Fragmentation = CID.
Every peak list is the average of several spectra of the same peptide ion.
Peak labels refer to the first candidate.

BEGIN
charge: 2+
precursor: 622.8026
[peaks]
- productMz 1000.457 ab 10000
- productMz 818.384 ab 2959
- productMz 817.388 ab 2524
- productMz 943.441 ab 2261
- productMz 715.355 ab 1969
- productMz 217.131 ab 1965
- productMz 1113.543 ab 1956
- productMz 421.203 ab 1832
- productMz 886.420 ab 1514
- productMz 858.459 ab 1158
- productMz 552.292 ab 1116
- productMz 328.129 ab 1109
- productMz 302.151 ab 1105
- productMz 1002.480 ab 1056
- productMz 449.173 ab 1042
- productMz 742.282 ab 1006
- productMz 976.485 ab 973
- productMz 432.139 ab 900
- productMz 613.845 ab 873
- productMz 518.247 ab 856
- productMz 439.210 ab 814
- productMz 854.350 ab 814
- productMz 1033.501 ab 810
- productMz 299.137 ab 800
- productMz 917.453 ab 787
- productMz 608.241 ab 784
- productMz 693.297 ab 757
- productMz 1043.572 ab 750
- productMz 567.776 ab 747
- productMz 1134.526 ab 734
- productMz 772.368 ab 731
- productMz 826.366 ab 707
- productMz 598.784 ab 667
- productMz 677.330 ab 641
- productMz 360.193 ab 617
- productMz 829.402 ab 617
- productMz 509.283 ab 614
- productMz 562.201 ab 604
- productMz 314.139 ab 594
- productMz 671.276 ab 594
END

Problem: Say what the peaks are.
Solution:
ion	m/z
a2	217.131
b3	302.151
y3-H2O	421.203
y3	439.210
y4	552.292
b7	693.297
y5	715.355
y6	829.402
y7	886.420
y8	943.441
y9	1000.457
y10	1113.543

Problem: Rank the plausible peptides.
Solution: MIGGGNYIEYK
Reliability: 0.99

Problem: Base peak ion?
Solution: The ion y9 accounts for m/z 1000.457: the last 9 residues (GGGNYIEYK), charge 1+.